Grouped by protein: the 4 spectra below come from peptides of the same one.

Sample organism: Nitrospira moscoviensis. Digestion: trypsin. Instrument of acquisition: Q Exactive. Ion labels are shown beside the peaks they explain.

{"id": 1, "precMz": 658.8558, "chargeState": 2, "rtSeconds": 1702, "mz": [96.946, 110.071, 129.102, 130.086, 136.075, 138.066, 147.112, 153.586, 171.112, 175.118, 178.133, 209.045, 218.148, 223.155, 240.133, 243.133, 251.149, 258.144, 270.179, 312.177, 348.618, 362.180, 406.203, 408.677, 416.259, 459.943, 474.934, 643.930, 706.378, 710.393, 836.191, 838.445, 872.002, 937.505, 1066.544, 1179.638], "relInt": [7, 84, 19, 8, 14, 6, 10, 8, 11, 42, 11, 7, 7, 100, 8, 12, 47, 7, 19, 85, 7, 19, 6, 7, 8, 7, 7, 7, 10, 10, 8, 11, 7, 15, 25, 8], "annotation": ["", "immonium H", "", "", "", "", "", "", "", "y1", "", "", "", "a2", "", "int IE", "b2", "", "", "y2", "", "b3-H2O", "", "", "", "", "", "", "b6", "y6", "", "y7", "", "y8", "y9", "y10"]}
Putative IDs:
1. HIEVQVLADHR (confidence 0.99)

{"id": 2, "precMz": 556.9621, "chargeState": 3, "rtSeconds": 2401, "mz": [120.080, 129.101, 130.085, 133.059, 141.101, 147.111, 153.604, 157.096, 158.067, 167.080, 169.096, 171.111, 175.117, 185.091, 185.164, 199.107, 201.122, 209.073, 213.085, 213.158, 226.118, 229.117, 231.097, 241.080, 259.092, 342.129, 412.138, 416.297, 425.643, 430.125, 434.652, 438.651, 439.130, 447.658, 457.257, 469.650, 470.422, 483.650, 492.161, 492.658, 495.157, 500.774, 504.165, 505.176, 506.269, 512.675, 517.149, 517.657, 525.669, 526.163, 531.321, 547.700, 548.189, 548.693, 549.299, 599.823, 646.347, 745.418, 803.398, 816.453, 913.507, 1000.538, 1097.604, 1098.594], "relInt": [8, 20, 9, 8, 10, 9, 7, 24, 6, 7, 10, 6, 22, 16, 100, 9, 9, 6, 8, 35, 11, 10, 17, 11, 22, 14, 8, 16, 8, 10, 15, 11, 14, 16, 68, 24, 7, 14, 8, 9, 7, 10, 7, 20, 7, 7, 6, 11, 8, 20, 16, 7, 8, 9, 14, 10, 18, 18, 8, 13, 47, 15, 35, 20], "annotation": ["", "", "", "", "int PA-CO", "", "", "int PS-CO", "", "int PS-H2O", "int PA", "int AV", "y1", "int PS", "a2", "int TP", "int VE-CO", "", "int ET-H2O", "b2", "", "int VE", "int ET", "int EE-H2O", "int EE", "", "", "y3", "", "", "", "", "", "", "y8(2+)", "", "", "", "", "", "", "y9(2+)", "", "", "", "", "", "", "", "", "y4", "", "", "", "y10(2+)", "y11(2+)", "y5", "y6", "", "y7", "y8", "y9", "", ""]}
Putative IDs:
1. LVEETPSPAVDDKLR (confidence 0.99)

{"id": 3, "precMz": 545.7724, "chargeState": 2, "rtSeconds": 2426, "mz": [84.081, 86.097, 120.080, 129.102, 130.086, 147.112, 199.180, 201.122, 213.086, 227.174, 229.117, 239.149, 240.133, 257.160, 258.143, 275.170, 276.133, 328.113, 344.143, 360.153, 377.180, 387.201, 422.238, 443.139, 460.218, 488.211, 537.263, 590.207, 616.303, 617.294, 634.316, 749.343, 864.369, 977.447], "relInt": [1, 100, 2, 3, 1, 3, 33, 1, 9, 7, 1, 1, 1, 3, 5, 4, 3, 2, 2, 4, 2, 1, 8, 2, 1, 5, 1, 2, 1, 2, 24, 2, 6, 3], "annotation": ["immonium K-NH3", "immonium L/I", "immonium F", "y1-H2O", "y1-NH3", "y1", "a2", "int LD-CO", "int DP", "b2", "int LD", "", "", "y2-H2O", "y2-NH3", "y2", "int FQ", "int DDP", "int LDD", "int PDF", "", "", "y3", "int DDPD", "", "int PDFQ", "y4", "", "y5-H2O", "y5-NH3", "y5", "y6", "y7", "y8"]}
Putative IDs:
1. ILDDPDFQK (confidence 0.99)

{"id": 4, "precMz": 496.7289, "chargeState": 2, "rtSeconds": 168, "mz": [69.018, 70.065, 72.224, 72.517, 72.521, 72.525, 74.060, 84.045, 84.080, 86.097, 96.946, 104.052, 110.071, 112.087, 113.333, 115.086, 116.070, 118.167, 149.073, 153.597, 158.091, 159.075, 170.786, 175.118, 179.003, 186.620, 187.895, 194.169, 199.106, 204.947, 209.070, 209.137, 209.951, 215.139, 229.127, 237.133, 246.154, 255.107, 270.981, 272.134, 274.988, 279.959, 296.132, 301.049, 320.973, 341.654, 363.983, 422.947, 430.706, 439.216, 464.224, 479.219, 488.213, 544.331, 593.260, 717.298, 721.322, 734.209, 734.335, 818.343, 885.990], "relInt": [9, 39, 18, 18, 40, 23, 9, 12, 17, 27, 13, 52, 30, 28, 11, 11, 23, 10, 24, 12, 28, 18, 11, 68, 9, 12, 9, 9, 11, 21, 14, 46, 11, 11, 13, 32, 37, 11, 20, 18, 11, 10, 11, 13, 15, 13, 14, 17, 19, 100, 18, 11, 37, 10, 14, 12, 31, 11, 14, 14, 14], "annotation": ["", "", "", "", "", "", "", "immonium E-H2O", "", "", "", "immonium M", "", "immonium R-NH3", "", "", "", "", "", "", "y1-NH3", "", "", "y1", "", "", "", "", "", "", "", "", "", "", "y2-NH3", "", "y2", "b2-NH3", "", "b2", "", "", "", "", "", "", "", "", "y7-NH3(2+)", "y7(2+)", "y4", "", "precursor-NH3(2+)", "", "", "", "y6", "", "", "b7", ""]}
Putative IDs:
1. DRQESMAR (confidence 0.99)

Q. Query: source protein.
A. Biotin carboxylase (accC, A0A0K2GCB2).

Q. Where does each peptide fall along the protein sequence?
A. HIEVQVLADHR (208-218), LVEETPSPAVDDKLR (238-252), DRQESMAR (394-401), ILDDPDFQK (424-432).

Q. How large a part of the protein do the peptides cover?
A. A total of 43 of 446 residues (10%).